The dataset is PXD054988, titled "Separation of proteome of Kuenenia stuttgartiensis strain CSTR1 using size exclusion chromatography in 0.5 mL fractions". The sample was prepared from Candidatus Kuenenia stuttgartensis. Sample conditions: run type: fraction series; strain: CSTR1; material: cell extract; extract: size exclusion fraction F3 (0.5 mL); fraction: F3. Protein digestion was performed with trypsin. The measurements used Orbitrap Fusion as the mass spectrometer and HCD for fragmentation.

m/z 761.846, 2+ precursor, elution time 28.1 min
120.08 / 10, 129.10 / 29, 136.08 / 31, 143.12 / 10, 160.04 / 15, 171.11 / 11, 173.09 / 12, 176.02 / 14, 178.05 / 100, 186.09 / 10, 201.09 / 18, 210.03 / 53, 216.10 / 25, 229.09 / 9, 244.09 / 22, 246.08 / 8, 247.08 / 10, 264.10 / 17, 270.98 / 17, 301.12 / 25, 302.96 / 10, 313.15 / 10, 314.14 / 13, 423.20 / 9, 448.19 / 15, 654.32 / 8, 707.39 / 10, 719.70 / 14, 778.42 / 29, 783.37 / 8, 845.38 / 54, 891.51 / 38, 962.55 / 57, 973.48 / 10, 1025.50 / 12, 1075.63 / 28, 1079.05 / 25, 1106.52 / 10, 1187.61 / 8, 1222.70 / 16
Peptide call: NNPSQIELEYANM
Match probability: 90%
Modifications: none
Chemical formula: C64H99N17O24S
Calculated mass: 1521.6770 Da
Termini: one end was not made by the enzyme
Order taken from the database: P3-I6, L8-E9, Y10-A11, N12-M13
Fragment ions:
264.10  y2 +NM
229.09  b2 +NN
654.32  b6
783.37  b7 +E
1025.50  b9 +LE
247.08  y2-NH3
136.08  Y immonium